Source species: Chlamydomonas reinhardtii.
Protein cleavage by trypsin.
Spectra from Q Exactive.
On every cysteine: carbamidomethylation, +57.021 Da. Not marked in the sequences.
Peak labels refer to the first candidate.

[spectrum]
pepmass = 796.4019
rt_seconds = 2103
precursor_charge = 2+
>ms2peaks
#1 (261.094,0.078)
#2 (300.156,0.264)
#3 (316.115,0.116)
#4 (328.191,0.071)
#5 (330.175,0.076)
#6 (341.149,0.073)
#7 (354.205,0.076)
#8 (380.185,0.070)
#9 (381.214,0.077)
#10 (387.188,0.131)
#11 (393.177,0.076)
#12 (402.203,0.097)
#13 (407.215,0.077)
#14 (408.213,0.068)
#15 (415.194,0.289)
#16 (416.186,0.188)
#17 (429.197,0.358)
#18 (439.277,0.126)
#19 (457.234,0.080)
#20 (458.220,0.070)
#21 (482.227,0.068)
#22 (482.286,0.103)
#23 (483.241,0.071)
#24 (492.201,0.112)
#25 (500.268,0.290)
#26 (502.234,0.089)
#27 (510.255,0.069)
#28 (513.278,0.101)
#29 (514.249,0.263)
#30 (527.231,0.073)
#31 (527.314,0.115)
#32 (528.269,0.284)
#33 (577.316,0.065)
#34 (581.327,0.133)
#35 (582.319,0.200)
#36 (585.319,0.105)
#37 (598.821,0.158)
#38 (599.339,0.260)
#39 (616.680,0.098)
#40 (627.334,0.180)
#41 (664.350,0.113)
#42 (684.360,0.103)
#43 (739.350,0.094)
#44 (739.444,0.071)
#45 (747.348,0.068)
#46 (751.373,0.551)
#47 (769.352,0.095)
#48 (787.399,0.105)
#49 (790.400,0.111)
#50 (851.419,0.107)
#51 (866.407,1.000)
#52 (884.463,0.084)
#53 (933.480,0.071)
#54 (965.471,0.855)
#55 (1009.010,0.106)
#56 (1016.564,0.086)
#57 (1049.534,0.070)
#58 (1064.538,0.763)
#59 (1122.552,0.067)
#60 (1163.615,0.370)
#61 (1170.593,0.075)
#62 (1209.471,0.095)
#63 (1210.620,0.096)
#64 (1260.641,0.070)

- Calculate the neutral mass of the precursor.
  The calculation (m/z − 1.00728) × 2 returns 1590.789 Da.

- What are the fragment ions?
  577.316 y5, 664.350 y6 +S, 751.373 y7 +S, 866.407 y8 +D, 965.471 y9 +V, 483.241 y9(2+), 1064.538 y10 +V, 1163.615 y11 +V, 582.319 y11(2+), 300.156 b3 +LGE, 429.197 b4 +E, 528.269 b5 +V, 627.334 b6 +V, 510.255 b5-H2O, 599.339 a6, 787.399 p-H2O(2+), 316.115 int(GEE), 457.234 int(EEVV)

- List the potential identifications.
  1. LGEEVVVDSSAIMSR 0.99

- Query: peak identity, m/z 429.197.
  Identity of m/z 429.197: b4 - the first 4 residues (LGEE), charge 1+.

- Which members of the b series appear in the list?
  b3, b4, b5 and b6.